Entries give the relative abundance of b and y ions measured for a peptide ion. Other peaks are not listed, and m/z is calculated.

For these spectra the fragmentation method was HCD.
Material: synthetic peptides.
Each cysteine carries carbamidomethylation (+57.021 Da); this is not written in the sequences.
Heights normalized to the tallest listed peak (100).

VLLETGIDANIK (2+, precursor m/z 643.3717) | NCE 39
147.113:14 (y_1),213.160:100 (b_2),260.197:14 (y_2),326.244:9 (b_3),374.240:24 (y_3)
445.277:38 (y_4),455.286:1 (b_4),560.304:30 (y_5),673.388:7 (y_6),730.409:20 (y_7)
831.457:27 (y_8),960.500:13 (y_9),1073.584:11 (y_10)

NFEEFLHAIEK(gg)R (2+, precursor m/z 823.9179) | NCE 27
175.119:14 (y_1),262.119:24 (b_2),391.161:18 (b_3),417.257:35 (y_2),520.204:21 (b_4)
546.299:19 (y_3),564.320:8 (y_8++),628.841:15 (y_9++),659.383:30 (y_4),667.272:25 (b_5)
693.362:36 (y_10++),730.421:71 (y_5),766.896:26 (y_11++),780.356:16 (b_6),867.480:100 (y_6)
917.415:27 (b_7),980.564:43 (y_7),988.452:20 (b_8),1101.536:15 (b_9),1127.632:30 (y_8)
1230.579:11 (b_10),1256.675:15 (y_9),1385.717:18 (y_10)

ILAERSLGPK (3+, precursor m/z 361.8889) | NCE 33
147.113:21 (y_1),227.175:6 (b_2),244.166:45 (y_2),301.187:36 (y_3),329.206:8 (y_6++)
393.727:7 (y_7++),429.246:100 (y_8++),485.788:76 (y_9++),501.303:7 (y_5),657.404:7 (y_6)
670.388:10 (b_6),786.447:15 (y_7),857.484:25 (y_8)

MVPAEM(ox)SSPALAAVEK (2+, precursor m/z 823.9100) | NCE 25
231.116:2 (b_2),708.856:100 (y_14++),798.472:3 (y_8),885.504:2 (y_9),972.536:2 (y_10)
1119.571:2 (y_11),1248.614:1 (y_12),1416.704:3 (y_14)

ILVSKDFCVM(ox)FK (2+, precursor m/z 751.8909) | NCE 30
147.113:16 (y_1),227.175:100 (b_2),294.181:48 (y_2),326.244:16 (b_3),413.276:7 (b_4)
441.217:16 (y_3),540.285:6 (y_4),545.757:15 (y_8++),589.273:38 (y_9++),638.807:57 (y_10++)
656.398:8 (b_6),695.349:32 (y_11++),700.316:12 (y_5),847.384:24 (y_6),962.411:44 (y_7)
1062.565:3 (b_9),1090.506:22 (y_8),1177.538:52 (y_9),1209.601:2 (b_10),1276.606:33 (y_10)

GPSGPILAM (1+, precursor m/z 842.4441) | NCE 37
150.058:13 (y_1),155.081:100 (b_2),221.095:15 (y_2),242.114:93 (b_3),299.135:59 (b_4)
334.180:10 (y_3),396.188:24 (b_5),509.272:54 (b_6),544.316:12 (y_5),601.338:2 (y_6)
622.356:18 (b_7),693.393:6 (b_8),785.423:1 (y_8)

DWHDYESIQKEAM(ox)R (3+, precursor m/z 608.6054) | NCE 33
175.119:77 (y_1),302.114:17 (b_2),322.154:13 (y_2),325.668:30 (y_5++),389.697:20 (y_6++)
393.191:30 (y_3),439.172:70 (b_3),489.755:33 (y_8++),522.234:83 (y_4),554.199:50 (b_4)
635.808:27 (y_10++),650.329:93 (y_5),693.322:100 (y_11++),717.263:17 (b_5),761.851:63 (y_12++)
778.388:57 (y_6),846.305:50 (b_6),933.337:63 (b_7)

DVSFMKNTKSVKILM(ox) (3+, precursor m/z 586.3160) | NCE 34
166.053:52 (y_1),215.103:58 (b_2),279.137:39 (y_2),302.135:16 (b_3),392.221:6 (y_3)
520.316:16 (y_4),525.305:6 (y_9++),589.352:23 (y_10++),619.385:10 (y_5),654.873:35 (y_11++)
683.363:3 (b_12++),706.417:39 (y_6),728.407:26 (y_12++),771.923:100 (y_13++),796.447:6 (b_14++)
935.559:6 (y_8),1049.602:13 (y_9),1177.697:6 (y_10)